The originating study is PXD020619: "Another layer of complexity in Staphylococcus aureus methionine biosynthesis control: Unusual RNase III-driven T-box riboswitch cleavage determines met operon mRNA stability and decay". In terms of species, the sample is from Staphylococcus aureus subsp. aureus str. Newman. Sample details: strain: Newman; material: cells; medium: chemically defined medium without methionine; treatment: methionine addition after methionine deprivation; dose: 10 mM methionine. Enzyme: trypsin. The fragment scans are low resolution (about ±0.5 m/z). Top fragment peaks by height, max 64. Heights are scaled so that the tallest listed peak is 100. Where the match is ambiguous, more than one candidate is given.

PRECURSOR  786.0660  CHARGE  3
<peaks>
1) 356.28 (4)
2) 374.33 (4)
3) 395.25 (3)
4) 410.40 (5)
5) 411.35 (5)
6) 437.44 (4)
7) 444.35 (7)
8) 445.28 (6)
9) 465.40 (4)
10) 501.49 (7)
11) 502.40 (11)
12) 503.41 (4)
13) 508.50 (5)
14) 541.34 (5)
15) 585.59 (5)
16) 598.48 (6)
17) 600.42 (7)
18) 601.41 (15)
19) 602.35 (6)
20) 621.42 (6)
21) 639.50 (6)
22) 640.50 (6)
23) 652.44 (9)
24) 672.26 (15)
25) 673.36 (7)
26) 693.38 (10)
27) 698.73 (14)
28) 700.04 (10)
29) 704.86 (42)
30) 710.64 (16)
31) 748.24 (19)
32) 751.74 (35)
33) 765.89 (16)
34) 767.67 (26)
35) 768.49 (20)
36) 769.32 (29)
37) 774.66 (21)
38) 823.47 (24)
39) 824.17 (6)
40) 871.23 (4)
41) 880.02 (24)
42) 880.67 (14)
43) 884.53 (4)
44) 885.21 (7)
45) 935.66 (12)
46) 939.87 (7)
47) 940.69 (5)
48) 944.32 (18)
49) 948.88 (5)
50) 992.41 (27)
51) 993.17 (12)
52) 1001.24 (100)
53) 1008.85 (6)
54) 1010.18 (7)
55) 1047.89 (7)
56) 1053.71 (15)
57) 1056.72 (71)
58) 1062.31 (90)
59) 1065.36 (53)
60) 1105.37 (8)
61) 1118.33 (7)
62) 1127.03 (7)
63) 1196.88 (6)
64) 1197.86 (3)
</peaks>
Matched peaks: [(652.44, "y11^2+"), (765.89, "y13^2+"), (823.47, "y14^2+"), (880.02, "y15^2+"), (944.32, "y16^2+"), (1001.24, "y17^2+"), (1065.36, "y18^2+"), (748.24, "y19^3+"), (356.28, "b3"), (598.48, "b5"), (1062.31, "b18^2+"), (1105.37, "b19^2+"), (700.04, "y12-18^2+"), (693.38, "b6-18"), (710.64, "y18^3+ or b12-18^2+"), (1053.71, "b9 or b18-17^2+")]
Shortlist: {"NLQNQIDNLKQQEQNKADSK": "99%"}
Modifications: none
Formula: C96H162N32O37
Calculated mass: 2355.1779 Da
Precursor error: -0.7 ppm
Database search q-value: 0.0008
Organism: Staphylococcus aureus
Observed mass: 2355.176 Da
Stretches of unproven order: N8-L9, K10-D18